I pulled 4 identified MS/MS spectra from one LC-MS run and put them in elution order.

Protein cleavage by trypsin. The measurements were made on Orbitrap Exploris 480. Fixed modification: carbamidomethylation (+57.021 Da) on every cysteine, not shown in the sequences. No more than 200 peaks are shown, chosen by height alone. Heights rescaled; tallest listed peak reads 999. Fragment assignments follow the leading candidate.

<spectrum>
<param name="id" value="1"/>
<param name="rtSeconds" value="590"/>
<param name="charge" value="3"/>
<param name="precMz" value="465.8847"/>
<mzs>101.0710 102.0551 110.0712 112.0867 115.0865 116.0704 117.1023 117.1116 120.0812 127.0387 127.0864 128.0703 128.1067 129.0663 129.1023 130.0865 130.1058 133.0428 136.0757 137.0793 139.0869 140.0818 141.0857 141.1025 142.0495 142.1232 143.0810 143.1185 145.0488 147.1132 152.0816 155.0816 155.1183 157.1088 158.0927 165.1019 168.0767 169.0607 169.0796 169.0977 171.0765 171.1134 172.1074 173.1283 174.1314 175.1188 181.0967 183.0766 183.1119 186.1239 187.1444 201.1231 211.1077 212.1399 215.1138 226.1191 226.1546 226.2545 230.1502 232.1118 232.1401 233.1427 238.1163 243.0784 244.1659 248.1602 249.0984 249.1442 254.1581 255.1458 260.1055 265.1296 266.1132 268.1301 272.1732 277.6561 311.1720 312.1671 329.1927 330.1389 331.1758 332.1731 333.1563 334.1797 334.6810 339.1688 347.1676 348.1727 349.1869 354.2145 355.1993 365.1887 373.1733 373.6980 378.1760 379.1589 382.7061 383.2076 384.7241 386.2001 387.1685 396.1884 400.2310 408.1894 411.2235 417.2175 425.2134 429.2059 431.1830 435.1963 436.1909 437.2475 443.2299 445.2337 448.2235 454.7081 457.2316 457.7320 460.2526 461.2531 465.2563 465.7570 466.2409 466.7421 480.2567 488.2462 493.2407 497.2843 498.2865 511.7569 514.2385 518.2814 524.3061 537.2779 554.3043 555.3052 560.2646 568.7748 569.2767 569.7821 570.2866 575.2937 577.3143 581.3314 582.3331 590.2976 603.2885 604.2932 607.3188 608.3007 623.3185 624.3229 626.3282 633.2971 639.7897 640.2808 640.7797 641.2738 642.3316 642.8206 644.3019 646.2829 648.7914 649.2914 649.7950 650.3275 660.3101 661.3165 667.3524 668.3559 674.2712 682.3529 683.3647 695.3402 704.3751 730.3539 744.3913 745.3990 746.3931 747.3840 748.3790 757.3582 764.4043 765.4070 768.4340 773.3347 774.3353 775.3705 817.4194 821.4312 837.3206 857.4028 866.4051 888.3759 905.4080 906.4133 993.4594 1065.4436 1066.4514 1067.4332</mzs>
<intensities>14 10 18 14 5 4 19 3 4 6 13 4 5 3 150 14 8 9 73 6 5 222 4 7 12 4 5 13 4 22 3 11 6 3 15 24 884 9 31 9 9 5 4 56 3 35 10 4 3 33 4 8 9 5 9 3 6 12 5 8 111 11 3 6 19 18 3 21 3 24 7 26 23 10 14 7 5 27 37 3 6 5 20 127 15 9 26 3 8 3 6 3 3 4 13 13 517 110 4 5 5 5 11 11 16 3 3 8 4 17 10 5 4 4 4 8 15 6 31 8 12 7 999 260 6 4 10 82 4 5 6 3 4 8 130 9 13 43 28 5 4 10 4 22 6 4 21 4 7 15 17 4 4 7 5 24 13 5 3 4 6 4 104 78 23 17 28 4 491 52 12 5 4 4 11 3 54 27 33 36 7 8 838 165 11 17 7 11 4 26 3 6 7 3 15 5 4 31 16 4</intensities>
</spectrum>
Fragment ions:
* 175.1188 = y1
* 232.1401 = y2
* 347.1676 = y3
* 460.2526 = y4
* 623.3185 = y5
* 866.4051 = y7
* 511.7569 = y8^2
* 568.7748 = y9^2
* 648.7914 = y10^2
* 260.1055 = b2
* 644.3019 = b5
* 773.3347 = b6
* 387.1685 = b6^2
* 157.1088 = y1-H2O
* 158.0927 = y1-NH3
* 215.1138 = y2-NH3
* 330.1389 = y3-NH3
* 443.2299 = y4-NH3
* 560.2646 = y9-NH3^2
* 639.7897 = y10-H2O^2
* 640.2808 = y10-NH3^2
* 232.1118 = a2
* 102.0551 = imm. E
* 112.0867 = imm. R-NH3
* 133.0428 = imm. C(cam)
* 136.0757 = imm. Y
* 137.0793 = imm. Y+i
* 233.1427 = y2+i
* 348.1727 = y3+i
* 461.2531 = y4+i
* 569.2767 = y9^2+i
* 569.7821 = y9^2+2i
* 570.2866 = y9^2+3i
* 624.3229 = y5+i
* 640.7797 = y10-NH3^2+i
* 649.2914 = y10^2+i
* 649.7950 = y10^2+2i
* 774.3353 = b6+i
Assignment: VCNRNEYLDGR
Certainty: fairly confident
Probably mixed in: GKYGIYTK [z=2] - y1 147.1132, b2 186.1239, y2 248.1602, b3 349.1869, y3 411.2235, y4 524.3061, y5 581.3314, b6 682.3529, y6 744.3913

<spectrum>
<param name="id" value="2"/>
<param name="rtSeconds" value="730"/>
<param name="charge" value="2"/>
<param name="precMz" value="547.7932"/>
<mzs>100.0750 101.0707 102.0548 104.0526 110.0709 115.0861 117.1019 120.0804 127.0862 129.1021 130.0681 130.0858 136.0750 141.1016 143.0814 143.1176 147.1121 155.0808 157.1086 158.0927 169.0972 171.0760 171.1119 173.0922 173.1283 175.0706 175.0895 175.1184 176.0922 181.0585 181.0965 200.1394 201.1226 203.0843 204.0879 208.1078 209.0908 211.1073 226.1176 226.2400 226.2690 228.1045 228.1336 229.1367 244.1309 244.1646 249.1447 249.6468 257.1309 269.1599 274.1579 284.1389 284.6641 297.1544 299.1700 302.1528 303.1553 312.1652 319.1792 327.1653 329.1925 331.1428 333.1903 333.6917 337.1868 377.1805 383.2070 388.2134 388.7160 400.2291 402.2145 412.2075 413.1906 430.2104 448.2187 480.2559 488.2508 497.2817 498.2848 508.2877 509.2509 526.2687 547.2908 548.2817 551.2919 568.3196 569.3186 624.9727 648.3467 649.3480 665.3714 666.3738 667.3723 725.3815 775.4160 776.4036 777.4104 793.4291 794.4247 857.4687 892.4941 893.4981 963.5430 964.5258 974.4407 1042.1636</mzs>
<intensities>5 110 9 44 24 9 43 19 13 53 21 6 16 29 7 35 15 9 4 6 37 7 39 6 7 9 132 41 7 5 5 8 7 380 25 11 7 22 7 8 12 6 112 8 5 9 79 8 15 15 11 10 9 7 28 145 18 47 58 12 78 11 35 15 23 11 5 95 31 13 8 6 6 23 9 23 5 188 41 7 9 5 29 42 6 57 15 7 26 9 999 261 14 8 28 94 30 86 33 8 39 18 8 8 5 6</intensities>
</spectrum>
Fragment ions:
* 175.1184 = y1
* 329.1925 = y3
* 400.2291 = y4
* 497.2817 = y5
* 249.1447 = y5^2
* 568.3196 = y6
* 284.6641 = y6^2
* 665.3714 = y7
* 333.1903 = y7^2
* 793.4291 = y8
* 892.4941 = y9
* 963.5430 = y10
* 203.0843 = b2
* 302.1528 = b3
* 430.2104 = b4
* 157.1086 = y1-H2O
* 158.0927 = y1-NH3
* 312.1652 = y3-NH3
* 383.2070 = y4-NH3
* 480.2559 = y5-NH3
* 551.2919 = y6-NH3
* 648.3467 = y7-NH3
* 776.4036 = y8-NH3
* 284.1389 = b3-H2O
* 509.2509 = b5-H2O
* 175.0895 = a2
* 274.1579 = a3
* 402.2145 = a4
* 127.0862 = PG-CO internal
* 141.1016 = PA-CO internal
* 143.1176 = AV-CO internal
* 155.0808 = PG internal
* 169.0972 = PA internal
* 171.1119 = AV internal
* 200.1394 = VQ-CO internal
* 226.1176 = QP internal
* 228.1336 = VQ internal
* 297.1544 = QPA internal
* 299.1700 = AVQ internal
* 337.1868 = PAPA internal
* 101.0707 = imm. Q
* 104.0526 = imm. M
* 176.0922 = a2+i
* 204.0879 = b2+i
* 229.1367 = VQ internal+i
* 249.6468 = y5^2+i
* 303.1553 = b3+i
* 333.6917 = y7^2+i
* 498.2848 = y5+i
* 569.3186 = y6+i
* 649.3480 = y7-NH3+i
* 666.3738 = y7+i
* 667.3723 = y7+2i
* 777.4104 = y8-NH3+i
* 893.4981 = y9+i
Assignment: MAVQPAPAPGR
Certainty: confident

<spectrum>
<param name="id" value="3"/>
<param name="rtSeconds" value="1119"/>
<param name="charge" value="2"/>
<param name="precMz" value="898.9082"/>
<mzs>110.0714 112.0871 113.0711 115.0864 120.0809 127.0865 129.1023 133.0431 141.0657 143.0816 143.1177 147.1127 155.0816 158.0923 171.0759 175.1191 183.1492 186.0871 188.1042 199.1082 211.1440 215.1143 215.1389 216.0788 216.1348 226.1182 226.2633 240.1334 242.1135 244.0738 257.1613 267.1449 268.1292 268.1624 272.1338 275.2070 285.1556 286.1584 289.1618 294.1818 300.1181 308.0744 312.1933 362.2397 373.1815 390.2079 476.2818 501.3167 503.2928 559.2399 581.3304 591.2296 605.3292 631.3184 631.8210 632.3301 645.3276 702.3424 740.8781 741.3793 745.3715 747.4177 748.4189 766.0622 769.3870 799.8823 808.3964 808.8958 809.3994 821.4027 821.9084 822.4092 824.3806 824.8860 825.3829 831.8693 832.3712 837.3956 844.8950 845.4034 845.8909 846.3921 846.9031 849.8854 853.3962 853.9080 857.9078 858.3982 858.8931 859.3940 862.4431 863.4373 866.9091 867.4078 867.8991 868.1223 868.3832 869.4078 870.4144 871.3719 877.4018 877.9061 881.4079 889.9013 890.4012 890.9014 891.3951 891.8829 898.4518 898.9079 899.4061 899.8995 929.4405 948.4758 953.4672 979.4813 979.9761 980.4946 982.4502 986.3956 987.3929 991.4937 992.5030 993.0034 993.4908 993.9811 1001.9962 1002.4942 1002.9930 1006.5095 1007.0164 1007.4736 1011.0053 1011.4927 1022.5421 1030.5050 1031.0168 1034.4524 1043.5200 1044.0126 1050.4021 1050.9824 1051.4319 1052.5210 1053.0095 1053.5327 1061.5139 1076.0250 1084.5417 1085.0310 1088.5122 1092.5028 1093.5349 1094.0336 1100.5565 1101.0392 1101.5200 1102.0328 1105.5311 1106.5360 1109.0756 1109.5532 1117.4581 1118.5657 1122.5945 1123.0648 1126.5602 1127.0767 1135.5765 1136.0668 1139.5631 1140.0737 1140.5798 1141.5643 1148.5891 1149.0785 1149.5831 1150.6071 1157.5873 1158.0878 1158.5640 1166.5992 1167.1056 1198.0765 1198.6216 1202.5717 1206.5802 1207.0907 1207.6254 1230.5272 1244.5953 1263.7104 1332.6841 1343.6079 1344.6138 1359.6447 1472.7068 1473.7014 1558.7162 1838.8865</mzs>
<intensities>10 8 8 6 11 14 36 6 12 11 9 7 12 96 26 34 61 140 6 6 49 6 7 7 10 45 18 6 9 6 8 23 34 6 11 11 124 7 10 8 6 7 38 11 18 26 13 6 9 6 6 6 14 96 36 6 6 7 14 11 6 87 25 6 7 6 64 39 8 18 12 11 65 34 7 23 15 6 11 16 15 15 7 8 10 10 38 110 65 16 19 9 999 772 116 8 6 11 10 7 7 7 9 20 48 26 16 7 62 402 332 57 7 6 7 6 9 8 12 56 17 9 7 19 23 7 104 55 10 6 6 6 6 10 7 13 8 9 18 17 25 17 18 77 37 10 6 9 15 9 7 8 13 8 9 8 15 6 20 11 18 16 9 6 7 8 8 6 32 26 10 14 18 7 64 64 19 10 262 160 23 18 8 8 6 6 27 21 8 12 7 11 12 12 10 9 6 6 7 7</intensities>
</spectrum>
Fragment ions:
* 175.1191 = y1
* 289.1618 = y3
* 390.2079 = y4
* 503.2928 = y5
* 747.4177 = y7
* 862.4431 = y8
* 991.4937 = y9
* 1105.5311 = y10
* 631.3184 = y11^2
* 745.3715 = y13^2
* 308.0744 = b2
* 1050.4021 = b8
* 158.0923 = y1-NH3
* 215.1143 = y2-NH3
* 272.1338 = y3-NH3
* 373.1815 = y4-NH3
* 1088.5122 = y10-NH3
* 1244.5953 = y11-NH3
* 1472.7068 = y13-NH3
* 244.0738 = b2-CH4SO
* 871.3719 = b7-CH4SO
* 986.3956 = b8-CH4SO
* 1230.5272 = b10-CH4SO
* 1343.6079 = b11-CH4SO
* 133.0431 = a1
* 866.9091 = p-CH4SO^2
* 889.9013 = p-H2O^2
* 890.4012 = p-NH3^2
* 898.9079 = p^2
* 112.0871 = imm. R-NH3
* 631.8210 = y11^2+i
* 748.4189 = y7+i
* 867.4078 = p-CH4SO^2+i
* 890.9014 = p-NH3^2+i
* 891.3951 = p-NH3^2+2i
* 899.4061 = p^2+i
* 987.3929 = b8-CH4SO+i
* 992.5030 = y9+i
* 1106.5360 = y10+i
* 1344.6138 = b11-CH4SO+i
* 1473.7014 = y13-NH3+i
Assignment: CM[Oxidation]LDRNEDMLITGGR
Certainty: fairly confident

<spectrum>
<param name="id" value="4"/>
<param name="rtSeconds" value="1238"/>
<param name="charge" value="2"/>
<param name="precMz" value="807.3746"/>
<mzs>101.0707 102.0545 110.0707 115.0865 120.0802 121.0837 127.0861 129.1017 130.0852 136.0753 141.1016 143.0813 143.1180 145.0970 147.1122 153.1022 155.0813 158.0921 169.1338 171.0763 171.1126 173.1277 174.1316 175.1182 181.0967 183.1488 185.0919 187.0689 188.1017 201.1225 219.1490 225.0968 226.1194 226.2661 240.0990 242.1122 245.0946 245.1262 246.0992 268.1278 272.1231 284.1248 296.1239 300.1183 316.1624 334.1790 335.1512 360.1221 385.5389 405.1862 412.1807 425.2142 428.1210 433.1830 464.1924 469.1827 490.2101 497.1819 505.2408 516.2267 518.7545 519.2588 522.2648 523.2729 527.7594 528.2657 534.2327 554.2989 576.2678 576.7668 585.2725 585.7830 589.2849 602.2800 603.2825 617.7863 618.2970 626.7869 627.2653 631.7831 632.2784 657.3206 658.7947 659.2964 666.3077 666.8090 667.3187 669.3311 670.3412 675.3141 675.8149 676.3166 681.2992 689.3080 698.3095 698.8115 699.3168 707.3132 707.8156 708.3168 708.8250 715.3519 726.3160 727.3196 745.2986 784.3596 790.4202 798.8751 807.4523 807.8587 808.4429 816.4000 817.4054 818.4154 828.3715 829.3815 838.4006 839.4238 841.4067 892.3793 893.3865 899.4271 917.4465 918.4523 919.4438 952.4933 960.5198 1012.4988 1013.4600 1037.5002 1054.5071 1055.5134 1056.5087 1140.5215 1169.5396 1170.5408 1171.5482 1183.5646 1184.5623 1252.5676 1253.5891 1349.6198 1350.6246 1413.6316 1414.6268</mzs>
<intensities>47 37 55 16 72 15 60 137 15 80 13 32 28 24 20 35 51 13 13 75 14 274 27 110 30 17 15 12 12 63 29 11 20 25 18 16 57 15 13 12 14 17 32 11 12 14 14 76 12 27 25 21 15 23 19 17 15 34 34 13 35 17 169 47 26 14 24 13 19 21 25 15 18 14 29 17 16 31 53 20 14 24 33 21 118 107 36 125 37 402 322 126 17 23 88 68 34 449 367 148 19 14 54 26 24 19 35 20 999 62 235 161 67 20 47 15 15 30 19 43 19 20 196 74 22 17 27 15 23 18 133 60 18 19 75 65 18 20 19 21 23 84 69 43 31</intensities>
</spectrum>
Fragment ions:
* 175.1182 = y1
* 425.2142 = y3
* 522.2648 = y4
* 669.3311 = y5
* 816.4000 = y6
* 917.4465 = y7
* 1054.5071 = y8
* 527.7594 = y8^2
* 1169.5396 = y9
* 585.2725 = y9^2
* 658.7947 = y10^2
* 1413.6316 = y11
* 707.3132 = y11^2
* 201.1225 = b2
* 158.0921 = y1-NH3
* 505.2408 = y4-NH3
* 899.4271 = y7-H2O
* 518.7545 = y8-H2O^2
* 576.2678 = y9-H2O^2
* 1252.5676 = y10-CH4SO
* 626.7869 = y10-CH4SO^2
* 1349.6198 = y11-CH4SO
* 675.3141 = y11-CH4SO^2
* 698.3095 = y11-H2O^2
* 173.1277 = a2
* 185.0919 = PS internal
* 245.0946 = PM[Oxidation] internal
* 245.1262 = FP internal
* 360.1221 = PM[Oxidation]D internal
* 497.1819 = PM[Oxidation]DH internal
* 745.2986 = PM[Oxidation]DHTF internal
* 110.0707 = imm. H
* 120.0802 = imm. F
* 136.0753 = imm. Y
* 121.0837 = imm. F+i
* 174.1316 = a2+i
* 246.0992 = PM[Oxidation] internal+i
* 519.2588 = y8-H2O^2+i
* 523.2729 = y4+i
* 528.2657 = y8^2+i
* 576.7668 = y9-H2O^2+i
* 659.2964 = y10^2+i
* 675.8149 = y11-CH4SO^2+i
* 676.3166 = y11-CH4SO^2+2i
* 698.8115 = y11-H2O^2+i
* 699.3168 = y11-H2O^2+2i
* 707.8156 = y11^2+i
* 708.3168 = y11^2+2i
* 708.8250 = y11^2+3i
* 817.4054 = y6+i
* 818.4154 = y6+2i
* 918.4523 = y7+i
* 1055.5134 = y8+i
* 1056.5087 = y8+2i
* 1170.5408 = y9+i
* 1171.5482 = y9+2i
* 1350.6246 = y11-CH4SO+i
* 1414.6268 = y11+i
Assignment: TVPM[Oxidation]DHTFFPSYR
Certainty: confident